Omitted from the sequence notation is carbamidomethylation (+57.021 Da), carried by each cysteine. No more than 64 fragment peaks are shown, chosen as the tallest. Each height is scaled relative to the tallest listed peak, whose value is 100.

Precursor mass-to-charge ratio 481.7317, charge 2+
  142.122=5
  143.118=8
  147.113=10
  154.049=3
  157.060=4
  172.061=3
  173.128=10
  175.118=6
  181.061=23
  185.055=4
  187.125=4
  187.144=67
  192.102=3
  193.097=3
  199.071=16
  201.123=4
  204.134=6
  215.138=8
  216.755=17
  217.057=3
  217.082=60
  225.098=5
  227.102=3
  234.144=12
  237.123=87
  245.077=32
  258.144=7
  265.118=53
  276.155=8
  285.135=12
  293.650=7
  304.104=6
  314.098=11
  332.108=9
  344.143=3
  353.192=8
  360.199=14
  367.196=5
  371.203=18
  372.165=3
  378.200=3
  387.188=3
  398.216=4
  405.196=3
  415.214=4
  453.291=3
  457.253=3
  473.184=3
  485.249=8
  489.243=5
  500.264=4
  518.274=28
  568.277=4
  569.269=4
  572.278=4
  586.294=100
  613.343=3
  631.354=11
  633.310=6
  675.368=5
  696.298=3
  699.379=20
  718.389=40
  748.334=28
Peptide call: DESLFHSK - 0.99
PTMs: none | Matched intensity: 30%
Peak identities: 217.082 is a2 | 718.389 is y6 | 245.077 is b2 | 518.274 is y4 | 371.203 is y3 | 234.144 is y2 | 631.354 is y5 | 314.098 is b3-H2O | 147.113 is y1 | 332.108 is b3 | 353.192 is y3-H2O | 485.249 is int. SLFH | 415.214 is y7-H2O^2 | 398.216 is int. LFH | 500.264 is y4-H2O | 372.165 is int. FHS | 613.343 is y5-H2O
Probably co-isolated: TYIPEGQR [z=2] - 175.118 is y1 | 265.118 is b2 | 360.199 is y3 | 378.200 is b3 | 489.243 is y4 | 586.294 is y5 | 699.379 is y6

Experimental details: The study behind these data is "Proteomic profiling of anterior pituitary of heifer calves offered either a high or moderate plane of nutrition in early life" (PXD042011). Material from Bos taurus was analysed. Experimental condition: material: anterior pituitary; time: 21 weeks of age. Proteolysis: trypsin. Instrument: Q Exactive HF; fragmentation: HCD.